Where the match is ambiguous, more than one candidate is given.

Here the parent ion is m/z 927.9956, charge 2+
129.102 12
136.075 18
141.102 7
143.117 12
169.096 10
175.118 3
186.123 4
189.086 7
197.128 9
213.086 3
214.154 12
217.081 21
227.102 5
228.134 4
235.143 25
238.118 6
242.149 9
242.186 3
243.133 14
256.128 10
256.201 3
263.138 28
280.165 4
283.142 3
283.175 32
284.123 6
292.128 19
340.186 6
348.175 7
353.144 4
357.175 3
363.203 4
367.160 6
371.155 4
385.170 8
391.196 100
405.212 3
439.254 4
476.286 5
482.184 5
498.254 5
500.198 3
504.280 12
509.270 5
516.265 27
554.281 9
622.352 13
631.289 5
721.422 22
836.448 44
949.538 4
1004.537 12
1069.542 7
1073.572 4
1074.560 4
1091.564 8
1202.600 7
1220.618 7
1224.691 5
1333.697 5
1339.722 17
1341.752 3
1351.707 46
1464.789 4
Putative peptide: VYQIPGKPEIVDPASEL, 90%
PTMs: none
Chemical formula: C85H135N19O27
Cleavages seen: 7 of 16
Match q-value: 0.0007
Termini: one end was not made by the enzyme
What each peak is: 391.196 b3; 1351.707 y13; 283.175 internal-PGK; 263.138 b2; 516.265 y5; 235.143 a2; 217.081 internal-SE; 292.128 internal-YQ; 136.075 Y immonium; 1339.722 b12; 243.133 y2-H2O; 622.352 internal-PGKPEI; 504.280 b4; 214.154 internal-QI-CO; 256.128 internal-PAS; 169.096 internal-PA; 554.281 internal-PEIVD; 242.149 internal-QI; 385.170 internal-PASE; 189.086 internal-SE-CO; 1069.542 y10; 348.175 y3; 141.102 internal-PA-CO; 284.123 internal-DPA; 238.118 internal-PAS-H2O; 340.186 internal-PEI; 476.286 a4; 227.102 internal-PE; 1333.697 y13-H2O; 509.270 internal-PGKPE; 631.289 y6; 1224.691 b11; 498.254 y5-H2O; 186.123 internal-GK; 371.155 internal-DPAS; 439.254 internal-PEIV; 1464.789 y14; 363.203 a3; 405.212 internal-YQI; 213.086 internal-DP

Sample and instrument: Conditions of this sample: material: lung. Protease used: trypsin. For these spectra the fragmentation method was HCD.